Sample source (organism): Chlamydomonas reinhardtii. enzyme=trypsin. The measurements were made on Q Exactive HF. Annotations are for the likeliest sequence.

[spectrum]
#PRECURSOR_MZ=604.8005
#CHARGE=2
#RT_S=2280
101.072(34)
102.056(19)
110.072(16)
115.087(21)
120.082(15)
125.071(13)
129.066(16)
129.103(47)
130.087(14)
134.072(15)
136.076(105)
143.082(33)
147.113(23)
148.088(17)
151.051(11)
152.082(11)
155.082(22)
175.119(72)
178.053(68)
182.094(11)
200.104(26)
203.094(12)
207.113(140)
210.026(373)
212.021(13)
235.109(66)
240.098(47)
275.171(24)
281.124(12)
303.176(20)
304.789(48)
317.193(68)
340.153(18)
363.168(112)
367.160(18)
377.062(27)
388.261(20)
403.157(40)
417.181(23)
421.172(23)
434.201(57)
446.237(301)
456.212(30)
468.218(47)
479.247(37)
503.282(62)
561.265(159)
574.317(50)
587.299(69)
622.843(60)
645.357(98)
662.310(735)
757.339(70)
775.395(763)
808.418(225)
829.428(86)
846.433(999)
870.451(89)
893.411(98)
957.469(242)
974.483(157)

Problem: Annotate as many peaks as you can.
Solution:
101.072 Imm-Q
102.056 Imm-E
115.087 AA-CO internal
136.076 Imm-Y
143.082 AA internal
175.119 y1
200.104 QA internal
207.113 a2
235.109 b2
317.193 y3
363.168 b3
417.181 b4-NH3
434.201 b4
446.237 y4
561.265 y5
662.310 y6
775.395 y7
846.433 y8
957.469 y9-NH3
974.483 y9

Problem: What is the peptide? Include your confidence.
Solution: AYQALTDEAAR [99%]

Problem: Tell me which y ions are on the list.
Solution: y1, y3, y4, y5, y6, y7, y8 and y9.

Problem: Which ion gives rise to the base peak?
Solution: At m/z 846.433 the ion is y8, which denotes the last 8 residues (ALTDEAAR), charge 1+.

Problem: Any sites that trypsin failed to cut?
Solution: Count: 0.